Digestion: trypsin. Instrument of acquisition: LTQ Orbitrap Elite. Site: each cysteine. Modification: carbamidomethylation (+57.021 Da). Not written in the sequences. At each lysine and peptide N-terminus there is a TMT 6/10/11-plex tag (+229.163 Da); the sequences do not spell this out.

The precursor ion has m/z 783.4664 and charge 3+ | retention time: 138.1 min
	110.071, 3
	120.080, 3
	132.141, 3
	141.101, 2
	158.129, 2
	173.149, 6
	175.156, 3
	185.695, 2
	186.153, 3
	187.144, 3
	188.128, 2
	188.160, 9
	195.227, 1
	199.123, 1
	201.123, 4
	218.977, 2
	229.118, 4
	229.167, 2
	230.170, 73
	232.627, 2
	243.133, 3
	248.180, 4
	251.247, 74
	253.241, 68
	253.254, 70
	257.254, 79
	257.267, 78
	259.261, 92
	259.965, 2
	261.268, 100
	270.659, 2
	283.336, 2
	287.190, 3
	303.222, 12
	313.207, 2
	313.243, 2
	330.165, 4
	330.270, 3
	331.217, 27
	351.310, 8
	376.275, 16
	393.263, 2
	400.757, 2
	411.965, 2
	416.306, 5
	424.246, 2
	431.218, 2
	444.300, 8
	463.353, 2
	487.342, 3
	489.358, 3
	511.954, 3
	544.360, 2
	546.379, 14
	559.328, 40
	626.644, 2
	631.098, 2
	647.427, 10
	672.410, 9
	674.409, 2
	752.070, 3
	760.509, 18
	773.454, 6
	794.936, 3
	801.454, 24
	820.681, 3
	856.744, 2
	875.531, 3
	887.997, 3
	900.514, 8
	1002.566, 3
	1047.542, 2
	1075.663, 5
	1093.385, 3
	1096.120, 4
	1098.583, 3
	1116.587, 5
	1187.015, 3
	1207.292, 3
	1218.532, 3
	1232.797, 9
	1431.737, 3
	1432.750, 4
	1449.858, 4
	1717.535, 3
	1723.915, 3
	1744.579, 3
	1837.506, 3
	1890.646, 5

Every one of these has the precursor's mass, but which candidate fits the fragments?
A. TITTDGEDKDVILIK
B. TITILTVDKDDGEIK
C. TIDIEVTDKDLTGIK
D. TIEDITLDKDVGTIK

Which one? C, TIDIEVTDKDLTGIK. The b and y ion matches total 4 for A, 4 for B, 16 for C and 6 for D.

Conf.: very high
Fragment annotation:
y1: 376.275
y2: 489.358
y3: 546.379
y4: 647.427
y5: 760.509
y6: 875.531
y7: 1232.797
y8 2+: 674.409
b1: 331.217
b2: 444.300
b3: 559.328
b4: 672.410
b5: 801.454
b6: 900.514
b8: 1116.587
b10 2+: 794.936
b8-H2O: 1098.583
a1: 303.222
a2: 416.306
a5: 773.454
internal EVT: 330.165
cleaved tag: 230.170